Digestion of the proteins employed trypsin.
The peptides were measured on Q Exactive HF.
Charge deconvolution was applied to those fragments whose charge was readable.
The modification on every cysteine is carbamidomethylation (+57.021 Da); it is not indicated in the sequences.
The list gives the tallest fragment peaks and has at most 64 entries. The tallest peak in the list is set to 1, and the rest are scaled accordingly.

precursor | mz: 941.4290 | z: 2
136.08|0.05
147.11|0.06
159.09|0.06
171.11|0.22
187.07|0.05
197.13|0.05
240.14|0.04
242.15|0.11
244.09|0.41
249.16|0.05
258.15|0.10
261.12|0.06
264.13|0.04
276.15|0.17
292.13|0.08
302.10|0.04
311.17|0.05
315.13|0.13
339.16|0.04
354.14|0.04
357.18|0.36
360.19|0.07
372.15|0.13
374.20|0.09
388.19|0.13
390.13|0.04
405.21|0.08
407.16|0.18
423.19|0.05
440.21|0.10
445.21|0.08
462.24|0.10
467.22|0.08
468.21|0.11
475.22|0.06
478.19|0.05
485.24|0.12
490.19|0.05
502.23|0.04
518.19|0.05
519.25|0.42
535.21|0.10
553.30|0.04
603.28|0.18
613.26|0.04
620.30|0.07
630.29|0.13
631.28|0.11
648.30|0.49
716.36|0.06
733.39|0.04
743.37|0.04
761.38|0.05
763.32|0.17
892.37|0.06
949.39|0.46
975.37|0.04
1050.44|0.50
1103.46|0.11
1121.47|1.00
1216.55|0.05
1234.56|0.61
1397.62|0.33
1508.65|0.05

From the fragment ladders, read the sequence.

Precursor m/z 941.4290, charge 2+, neutral mass 1880.843 Da.

With water plus a proton (19.018) as the starting point, the y ladder from the C-terminus reads:
y1 147.11: +128.09 = K
y2 276.15: +129.04 = E
y3 462.24: +186.09 = W
y4 519.25: +57.01 = G
y6 763.32: +244.07 = possibly D + E, or M(+15.99) + P
y7 892.37: +129.05 = E
y8 949.39: +57.02 = G
y9 1050.44: +101.05 = T
y10 1121.47: +71.03 = A
y12 1397.62: +276.15 = possibly L/I + Y
From the final y ion to the full peptide (MH+): 484.23 = a stretch that the mass alone does not identify

b ions in order from the N-terminus, measured from a proton (1.007):
b2 171.11: +170.10 = possibly A + V, or G + L/I
b3 242.15: +71.04 = A
b4 357.18: +115.03 = D
b5 485.24: +128.06 = Q
b6 648.30: +163.06 = Y
b7 761.38: +113.08 = L/I
b ion 1234.56: +473.18 = a stretch that the mass alone does not identify

Between the cleavages of b 1234.56 and y 763.32, by the precursor mass: 115.02 = D
Between the cleavages of b 1234.56 and y 519.25, by the precursor mass: 129.05 = E

The steps fix {170.10}ADQYLATGEDEGWEK, where a mass stands for residues that they leave open. L = Leu or Ile.

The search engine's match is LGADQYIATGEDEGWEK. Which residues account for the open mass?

170.10: LG, 170.106 by calculation
Calculated mass 1880.843 Da; observed 1880.843 Da.

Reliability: high
Marked peaks: 136.08: imm. Y | 147.11: y_1 | 159.09: imm. W | 171.11: b_2 | 187.07: int(AD) | 242.15: b_3 | 244.09: int(DQ) | 258.15: y_2-H2O | 264.13: int(QY-CO) | 276.15: y_2 | 292.13: int(QY) | 302.10: int(GED) | 315.13: int(ADQ) | 339.16: b_4-H2O | 357.18: b_4 | 372.15: int(GADQ) | 405.21: int(QYI) | 407.16: int(DQY) | 445.21: y_3-NH3 | 462.24: y_3 | 467.22: b_5-H2O | 468.21: b_5-NH3 | 478.19: int(ADQY) | 485.24: b_5 | 502.23: y_4-NH3 | 519.25: y_4 | 620.30: a_6 | 630.29: b_6-H2O | 631.28: b_6-NH3 | 648.30: b_6 | 733.39: a_7 | 743.37: b_7-H2O | 761.38: b_7 | 763.32: y_6 | 892.37: y_7 | 949.39: y_8 | 1050.44: y_9 | 1103.46: y_10-H2O | 1121.47: y_10 | 1216.55: b_12-H2O | 1234.56: b_12 | 1397.62: y_12 | 1508.65: y_13-NH3